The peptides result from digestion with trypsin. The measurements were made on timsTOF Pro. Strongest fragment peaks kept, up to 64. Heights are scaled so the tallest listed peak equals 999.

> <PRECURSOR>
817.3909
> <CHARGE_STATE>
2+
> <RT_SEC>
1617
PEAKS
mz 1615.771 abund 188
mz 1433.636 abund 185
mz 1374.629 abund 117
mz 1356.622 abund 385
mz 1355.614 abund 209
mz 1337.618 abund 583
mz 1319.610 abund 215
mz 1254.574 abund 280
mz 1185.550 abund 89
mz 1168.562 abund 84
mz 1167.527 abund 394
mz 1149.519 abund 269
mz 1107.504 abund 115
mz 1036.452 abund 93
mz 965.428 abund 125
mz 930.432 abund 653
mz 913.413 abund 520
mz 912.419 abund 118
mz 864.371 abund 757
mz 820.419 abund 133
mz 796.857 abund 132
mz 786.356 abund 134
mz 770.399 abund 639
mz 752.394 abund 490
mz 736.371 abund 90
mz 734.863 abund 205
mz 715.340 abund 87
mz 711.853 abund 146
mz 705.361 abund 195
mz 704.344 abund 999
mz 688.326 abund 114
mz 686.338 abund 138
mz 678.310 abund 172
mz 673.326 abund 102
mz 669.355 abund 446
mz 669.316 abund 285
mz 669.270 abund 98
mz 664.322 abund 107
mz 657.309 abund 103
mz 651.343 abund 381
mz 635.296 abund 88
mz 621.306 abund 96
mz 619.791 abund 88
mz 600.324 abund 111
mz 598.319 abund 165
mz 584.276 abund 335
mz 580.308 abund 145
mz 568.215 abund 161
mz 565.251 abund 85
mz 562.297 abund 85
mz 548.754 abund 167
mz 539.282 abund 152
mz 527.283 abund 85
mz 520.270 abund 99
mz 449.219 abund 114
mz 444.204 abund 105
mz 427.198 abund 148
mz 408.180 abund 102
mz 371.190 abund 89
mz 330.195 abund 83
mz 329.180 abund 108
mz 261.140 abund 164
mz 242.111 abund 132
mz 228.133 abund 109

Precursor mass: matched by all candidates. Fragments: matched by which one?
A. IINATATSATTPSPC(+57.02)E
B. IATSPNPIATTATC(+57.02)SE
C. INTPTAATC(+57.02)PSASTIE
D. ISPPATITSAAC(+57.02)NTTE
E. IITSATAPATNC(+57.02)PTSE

The answer is INTPTAATC(+57.02)PSASTIE, option C.

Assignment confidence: 99%
Labelled peaks:
y7: 704.344
y8: 864.371
b9: 930.432
b8: 770.399
b9-NH3: 913.413
b8-H2O: 752.394
b7: 669.355
b12-H2O: 1167.527
b14-NH3: 1356.622
b7-H2O: 651.343
b13-H2O: 1254.574
b14-H2O: 1355.614
b6: 598.319
y2: 261.140
b6-H2O: 580.308
y7-H2O: 686.338
y9: 965.428
b9-H2O: 912.419
y11: 1107.504
y4: 449.219
b2: 228.133
b3: 329.180
internal PSAST: 444.204
y10: 1036.452
b12: 1185.550
internal TPTA: 371.190
b5: 527.283